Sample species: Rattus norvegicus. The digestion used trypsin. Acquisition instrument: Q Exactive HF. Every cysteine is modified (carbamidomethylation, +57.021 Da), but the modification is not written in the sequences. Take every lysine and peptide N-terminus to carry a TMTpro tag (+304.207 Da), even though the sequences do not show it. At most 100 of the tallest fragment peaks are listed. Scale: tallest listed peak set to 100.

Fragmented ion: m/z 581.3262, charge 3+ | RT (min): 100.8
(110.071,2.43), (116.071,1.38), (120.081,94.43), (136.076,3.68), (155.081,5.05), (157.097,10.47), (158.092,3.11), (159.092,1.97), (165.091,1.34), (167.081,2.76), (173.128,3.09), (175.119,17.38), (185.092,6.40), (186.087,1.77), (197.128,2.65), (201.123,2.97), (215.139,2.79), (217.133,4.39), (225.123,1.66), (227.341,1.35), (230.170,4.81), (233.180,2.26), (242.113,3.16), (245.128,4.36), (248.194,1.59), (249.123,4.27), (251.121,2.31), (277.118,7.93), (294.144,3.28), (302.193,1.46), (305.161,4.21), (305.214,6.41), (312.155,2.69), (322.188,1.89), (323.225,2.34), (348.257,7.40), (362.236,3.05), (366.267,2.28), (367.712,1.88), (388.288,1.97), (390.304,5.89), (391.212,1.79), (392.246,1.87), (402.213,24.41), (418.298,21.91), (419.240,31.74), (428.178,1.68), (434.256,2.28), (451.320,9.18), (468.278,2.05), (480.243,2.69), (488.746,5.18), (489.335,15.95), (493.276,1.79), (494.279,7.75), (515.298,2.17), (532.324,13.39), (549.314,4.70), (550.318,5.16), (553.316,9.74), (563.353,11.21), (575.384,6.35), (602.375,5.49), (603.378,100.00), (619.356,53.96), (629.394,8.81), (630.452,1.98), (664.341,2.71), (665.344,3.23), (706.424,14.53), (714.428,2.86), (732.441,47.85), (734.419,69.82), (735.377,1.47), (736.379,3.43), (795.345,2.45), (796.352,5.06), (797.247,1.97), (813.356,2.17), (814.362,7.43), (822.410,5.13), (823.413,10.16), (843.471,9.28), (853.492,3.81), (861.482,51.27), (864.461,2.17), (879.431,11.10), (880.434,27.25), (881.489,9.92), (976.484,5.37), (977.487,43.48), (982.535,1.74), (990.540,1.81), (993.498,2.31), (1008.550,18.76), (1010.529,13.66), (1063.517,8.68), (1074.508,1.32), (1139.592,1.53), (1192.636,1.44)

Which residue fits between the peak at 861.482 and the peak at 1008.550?
Difference 147.068, in line with phenylalanine (F) (residue mass 147.068).

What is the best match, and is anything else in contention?
IANMFELSLPFR
Reliability: 0.99

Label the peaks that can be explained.
mz,ion
175.119,y1 +R
322.188,y2 +F
419.240,y3 +P
532.324,y4 +L
619.356,y5 +S
732.441,y6 +L
861.482,y7 +E
1008.550,y8 +F
1139.592,y9 +M
418.298,b1 +I
489.335,b2 +A
603.378,b3 +N
734.419,b4 +M
881.489,b5 +F
1010.529,b6 +E
158.092,y1-NH3
305.161,y2-NH3
402.213,y3-NH3
515.298,y4-NH3
714.428,y6-H2O
843.471,y7-H2O
990.540,y8-H2O
864.461,b5-NH3
993.498,b6-NH3
1192.636,b8-H2O
390.304,a1
575.384,a3
706.424,a4
853.492,a5
982.535,a6
173.128,int(LS-CO)
186.087,int(AN)
201.123,int(LS)
217.133,int(PF-CO)
245.128,int(PF)
249.123,int(FE-CO)
277.118,int(FE)
120.081,imm. F
305.214,whole tag

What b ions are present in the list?
b1, b2, b3, b4, b5 and b6.